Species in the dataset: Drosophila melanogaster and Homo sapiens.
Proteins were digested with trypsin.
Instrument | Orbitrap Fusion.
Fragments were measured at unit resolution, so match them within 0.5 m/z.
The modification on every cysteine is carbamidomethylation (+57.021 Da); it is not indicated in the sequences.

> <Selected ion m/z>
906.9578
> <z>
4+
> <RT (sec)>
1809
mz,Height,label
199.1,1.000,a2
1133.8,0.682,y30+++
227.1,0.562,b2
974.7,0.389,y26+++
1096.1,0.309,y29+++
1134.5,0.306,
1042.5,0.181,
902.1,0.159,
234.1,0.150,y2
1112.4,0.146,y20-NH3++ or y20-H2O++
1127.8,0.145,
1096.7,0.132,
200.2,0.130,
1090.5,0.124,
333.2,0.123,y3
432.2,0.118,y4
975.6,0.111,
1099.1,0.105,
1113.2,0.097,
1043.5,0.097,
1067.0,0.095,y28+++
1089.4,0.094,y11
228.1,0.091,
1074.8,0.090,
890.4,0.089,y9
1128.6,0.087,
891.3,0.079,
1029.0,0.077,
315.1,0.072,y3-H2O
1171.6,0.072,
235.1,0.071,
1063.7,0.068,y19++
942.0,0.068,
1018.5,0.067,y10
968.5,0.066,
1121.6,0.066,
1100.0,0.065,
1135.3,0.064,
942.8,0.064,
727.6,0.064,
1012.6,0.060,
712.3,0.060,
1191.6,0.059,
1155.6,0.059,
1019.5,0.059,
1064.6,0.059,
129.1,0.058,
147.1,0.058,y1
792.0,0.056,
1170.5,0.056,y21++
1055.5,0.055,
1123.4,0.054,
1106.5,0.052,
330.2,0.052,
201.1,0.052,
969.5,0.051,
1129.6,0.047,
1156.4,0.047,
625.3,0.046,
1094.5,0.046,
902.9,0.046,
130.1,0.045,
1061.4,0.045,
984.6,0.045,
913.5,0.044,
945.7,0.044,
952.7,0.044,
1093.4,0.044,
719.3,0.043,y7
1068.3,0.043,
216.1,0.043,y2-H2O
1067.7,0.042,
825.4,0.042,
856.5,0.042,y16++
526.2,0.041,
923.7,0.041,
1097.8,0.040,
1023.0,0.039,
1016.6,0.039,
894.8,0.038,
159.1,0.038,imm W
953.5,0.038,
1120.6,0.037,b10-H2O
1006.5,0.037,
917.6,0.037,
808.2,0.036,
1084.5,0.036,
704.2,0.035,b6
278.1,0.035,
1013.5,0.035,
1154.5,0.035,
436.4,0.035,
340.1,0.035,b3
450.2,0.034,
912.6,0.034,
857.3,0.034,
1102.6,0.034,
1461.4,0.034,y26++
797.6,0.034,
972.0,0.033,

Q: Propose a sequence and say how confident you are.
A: LIISNYPHLSM(ox)VDDWLEEHNLAQGNSTVVVSK (98%)

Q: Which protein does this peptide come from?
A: Integrator complex subunit 2 (IntS2, Q9VX31, Drosophila melanogaster), residues 675 to 706.

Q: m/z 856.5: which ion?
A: m/z 856.5: y16++, the last 16 residues (EEHNLAQGNSTVVVSK), charge 2+.

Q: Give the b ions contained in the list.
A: b2, b3 and b6.